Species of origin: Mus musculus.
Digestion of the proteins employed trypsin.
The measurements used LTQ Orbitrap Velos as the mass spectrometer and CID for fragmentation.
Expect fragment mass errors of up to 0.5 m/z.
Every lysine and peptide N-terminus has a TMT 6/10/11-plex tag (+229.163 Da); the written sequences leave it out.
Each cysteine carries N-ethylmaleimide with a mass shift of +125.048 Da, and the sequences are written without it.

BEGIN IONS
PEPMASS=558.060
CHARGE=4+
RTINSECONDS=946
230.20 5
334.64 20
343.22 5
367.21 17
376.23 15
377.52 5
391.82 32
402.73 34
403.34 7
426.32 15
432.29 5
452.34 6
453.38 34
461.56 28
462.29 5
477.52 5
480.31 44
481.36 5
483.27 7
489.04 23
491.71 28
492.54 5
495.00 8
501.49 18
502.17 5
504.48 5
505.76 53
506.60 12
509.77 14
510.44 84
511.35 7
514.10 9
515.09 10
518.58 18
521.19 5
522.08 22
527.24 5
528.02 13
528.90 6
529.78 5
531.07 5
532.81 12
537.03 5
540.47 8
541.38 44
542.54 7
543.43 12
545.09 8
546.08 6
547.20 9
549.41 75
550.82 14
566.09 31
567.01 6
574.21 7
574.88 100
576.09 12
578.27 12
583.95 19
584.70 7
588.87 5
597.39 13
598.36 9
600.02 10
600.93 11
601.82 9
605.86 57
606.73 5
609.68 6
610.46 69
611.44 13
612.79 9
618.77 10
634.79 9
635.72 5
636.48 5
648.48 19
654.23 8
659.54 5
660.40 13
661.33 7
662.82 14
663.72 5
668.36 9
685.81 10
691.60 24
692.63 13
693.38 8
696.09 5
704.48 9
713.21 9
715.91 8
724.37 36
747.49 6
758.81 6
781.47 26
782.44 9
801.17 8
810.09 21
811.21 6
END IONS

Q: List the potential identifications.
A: IHMGNCAENTAKK [99%]

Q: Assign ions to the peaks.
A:
376.23: y1
453.38: y4^2
510.44: y5^2
574.88: y6^2
610.46: y7^2
724.37: y8^2
781.47: y9^2
810.09: y10^2
343.22: b1
480.31: b2
668.36: b4
391.82: b5^2
505.76: b6^2
541.38: b7^2
605.86: b8^2
662.82: b9^2
462.29: b2-H2O
452.34: a2
481.36: b2 isotope

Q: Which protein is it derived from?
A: Acetyl-CoA acetyltransferase, mitochondrial (Acat1, Q8QZT1), residues 188 to 200.

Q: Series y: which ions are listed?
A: y1, y4, y5, y6, y7, y8, y9 and y10.

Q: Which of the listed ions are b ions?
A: b1, b2, b4, b5, b6, b7, b8 and b9.